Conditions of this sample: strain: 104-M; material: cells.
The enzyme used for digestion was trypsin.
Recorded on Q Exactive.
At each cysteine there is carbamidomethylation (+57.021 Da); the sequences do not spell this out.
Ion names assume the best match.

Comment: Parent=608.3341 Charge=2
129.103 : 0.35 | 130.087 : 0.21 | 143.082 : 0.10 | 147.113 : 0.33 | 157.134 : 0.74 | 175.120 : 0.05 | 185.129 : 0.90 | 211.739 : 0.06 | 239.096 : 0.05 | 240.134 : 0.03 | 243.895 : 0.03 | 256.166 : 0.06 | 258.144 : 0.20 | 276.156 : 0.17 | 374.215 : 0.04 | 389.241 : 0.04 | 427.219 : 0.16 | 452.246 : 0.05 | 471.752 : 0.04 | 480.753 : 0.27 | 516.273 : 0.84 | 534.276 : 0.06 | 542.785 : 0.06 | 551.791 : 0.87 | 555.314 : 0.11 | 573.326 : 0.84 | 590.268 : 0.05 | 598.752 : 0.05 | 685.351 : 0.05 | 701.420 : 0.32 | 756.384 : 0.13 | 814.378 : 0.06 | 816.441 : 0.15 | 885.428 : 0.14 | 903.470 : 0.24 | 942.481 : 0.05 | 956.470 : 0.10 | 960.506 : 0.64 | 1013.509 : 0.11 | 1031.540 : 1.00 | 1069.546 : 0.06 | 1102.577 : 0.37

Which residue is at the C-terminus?
Lysine [K].

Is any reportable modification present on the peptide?
Modifications to report: none.

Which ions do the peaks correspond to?
1031.540: y10, 185.129: b2, 551.791: y11 2+, 516.273: y10 2+, 573.326: y5, 157.134: a2, 960.506: y9, 1102.577: y11, 129.103: y1-H2O, 147.113: y1, 701.420: y6, 480.753: y9 2+, 130.087: y1-NH3, 258.144: y2-H2O, 276.156: y2, 427.219: int. PSLE, 816.441: y7, 555.314: y5-H2O, 143.082: int. AA, 256.166: b3, 542.785: y11-H2O 2+, 1069.546: b11, 452.246: y8 2+, 942.481: y9-H2O, 471.752: y9-H2O 2+, 389.241: y3

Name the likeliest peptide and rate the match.
IAAGSDKPSLEK
Probability correct: 99%

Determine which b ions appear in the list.
b2, b3 and b11.

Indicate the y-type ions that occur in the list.
y1, y2, y3, y5, y6, y7, y8, y9, y10 and y11.